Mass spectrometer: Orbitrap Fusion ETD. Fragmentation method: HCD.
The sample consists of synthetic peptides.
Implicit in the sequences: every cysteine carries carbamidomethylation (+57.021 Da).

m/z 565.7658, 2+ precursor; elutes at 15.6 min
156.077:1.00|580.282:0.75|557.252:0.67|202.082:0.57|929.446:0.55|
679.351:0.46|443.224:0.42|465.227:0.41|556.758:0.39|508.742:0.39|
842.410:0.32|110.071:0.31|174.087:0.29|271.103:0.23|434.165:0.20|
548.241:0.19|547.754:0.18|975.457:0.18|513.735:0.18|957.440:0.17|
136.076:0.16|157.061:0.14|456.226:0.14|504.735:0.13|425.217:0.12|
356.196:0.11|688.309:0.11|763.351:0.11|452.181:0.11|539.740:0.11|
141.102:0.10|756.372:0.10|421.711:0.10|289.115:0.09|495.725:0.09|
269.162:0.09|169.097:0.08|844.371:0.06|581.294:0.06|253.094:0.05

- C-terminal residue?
  Histidine [H].

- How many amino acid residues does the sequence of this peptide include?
  It contains 10 residues.

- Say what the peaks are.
  156.077 is y1 +H, 269.162 is y2 +L, 356.196 is y3 +S, 443.224 is y4 +S, 580.282 is y5 +H, 679.351 is y6 +V, 842.410 is y7 +Y, 421.711 is y7++, 929.446 is y8 +S, 465.227 is y8++, 508.742 is y9++ +S, 202.082 is b2 +NS, 289.115 is b3 +S, 452.181 is b4 +Y, 688.309 is b6 +VH, 975.457 is b9 +SSL, 425.217 is y4-H2O, 456.226 is y8-H2O++, 271.103 is b3-H2O, 434.165 is b4-H2O, 957.440 is b9-H2O, 174.087 is a2, 556.758 is precursor-H2O++, 557.252 is precursor-NH3++, 110.071 is Imm-H, 136.076 is Imm-Y, 581.294 is y5 isotope

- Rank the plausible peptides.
  1. NSSYVHSSLH (very strong)

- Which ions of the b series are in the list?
  b2, b3, b4, b6 and b9.

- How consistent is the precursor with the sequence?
  Theoretical m/z 565.7649; mass error +1.6 ppm.

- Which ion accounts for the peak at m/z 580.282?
  Identity of m/z 580.282: y5 - the last 5 residues (HSSLH), charge 1+.

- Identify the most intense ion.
  Ion: y1. m/z: 156.077. Corresponds to the last residue (H), charge 1+.